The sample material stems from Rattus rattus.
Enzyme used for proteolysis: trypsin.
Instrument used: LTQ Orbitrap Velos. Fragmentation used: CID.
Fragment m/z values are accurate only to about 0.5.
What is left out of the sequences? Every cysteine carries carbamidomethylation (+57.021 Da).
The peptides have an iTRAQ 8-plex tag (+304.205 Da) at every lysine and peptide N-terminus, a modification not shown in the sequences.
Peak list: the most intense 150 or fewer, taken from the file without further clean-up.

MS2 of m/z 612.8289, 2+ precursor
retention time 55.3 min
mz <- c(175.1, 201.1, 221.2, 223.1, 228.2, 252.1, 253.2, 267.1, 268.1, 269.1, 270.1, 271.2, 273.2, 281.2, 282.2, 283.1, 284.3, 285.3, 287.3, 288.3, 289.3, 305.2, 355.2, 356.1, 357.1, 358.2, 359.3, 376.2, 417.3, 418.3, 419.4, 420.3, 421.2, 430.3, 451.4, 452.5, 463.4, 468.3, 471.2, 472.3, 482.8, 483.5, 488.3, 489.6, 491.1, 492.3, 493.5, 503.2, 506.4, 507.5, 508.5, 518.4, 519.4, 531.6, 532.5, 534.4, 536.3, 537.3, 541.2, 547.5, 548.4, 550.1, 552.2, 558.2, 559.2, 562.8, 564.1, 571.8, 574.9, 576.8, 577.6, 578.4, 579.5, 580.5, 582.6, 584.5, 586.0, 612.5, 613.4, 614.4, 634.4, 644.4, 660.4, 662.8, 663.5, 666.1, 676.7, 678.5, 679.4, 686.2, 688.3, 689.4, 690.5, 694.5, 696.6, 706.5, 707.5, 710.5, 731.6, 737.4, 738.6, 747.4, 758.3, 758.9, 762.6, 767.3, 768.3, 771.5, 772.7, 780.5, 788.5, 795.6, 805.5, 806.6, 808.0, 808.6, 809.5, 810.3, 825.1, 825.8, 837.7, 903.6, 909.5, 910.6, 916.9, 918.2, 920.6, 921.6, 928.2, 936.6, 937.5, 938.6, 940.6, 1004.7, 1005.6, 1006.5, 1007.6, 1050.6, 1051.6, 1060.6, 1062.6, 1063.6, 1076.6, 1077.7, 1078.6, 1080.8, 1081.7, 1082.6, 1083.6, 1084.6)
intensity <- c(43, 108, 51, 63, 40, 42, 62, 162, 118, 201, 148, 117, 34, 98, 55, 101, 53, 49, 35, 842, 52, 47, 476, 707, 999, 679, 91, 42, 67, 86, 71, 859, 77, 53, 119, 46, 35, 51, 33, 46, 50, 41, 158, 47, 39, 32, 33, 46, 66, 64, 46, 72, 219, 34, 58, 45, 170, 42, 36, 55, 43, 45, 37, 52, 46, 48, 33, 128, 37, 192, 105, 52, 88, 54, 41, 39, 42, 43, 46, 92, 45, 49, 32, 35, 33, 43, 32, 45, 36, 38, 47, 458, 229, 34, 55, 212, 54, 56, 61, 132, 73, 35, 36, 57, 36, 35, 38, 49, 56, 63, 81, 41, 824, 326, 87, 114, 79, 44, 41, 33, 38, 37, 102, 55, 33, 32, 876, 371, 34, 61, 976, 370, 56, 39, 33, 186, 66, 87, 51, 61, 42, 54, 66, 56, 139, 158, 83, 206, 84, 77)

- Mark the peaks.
  175.1: y1+ | 288.3: y2+ | 417.3: y3+ | 488.3: y4+ | 706.5: y5+ | 805.5: y6+ | 420.3: b1+ | 519.4: b2+ | 737.4: b3+ | 808.6: b4+ | 937.5: b5+ | 1050.6: b6+ | 689.4: y5-NH3+ | 909.5: a5+ | 421.2: b1+ isotope | 690.5: y5-NH3+ isotope | 707.5: y5+ isotope | 738.6: b3+ isotope | 806.6: y6+ isotope | 938.6: b5+ isotope | 1051.6: b6+ isotope

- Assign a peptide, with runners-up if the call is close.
  DVW[Dioxidation]AELR
Est. probability: 0.90
Runners-up: -

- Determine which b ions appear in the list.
  b1, b2, b3, b4, b5 and b6.

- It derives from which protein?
  Carnitine O-palmitoyltransferase 2, mitochondrial (Cpt2, P18886, Rattus norvegicus), residues 297 to 303.

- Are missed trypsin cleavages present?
  Zero missed sites.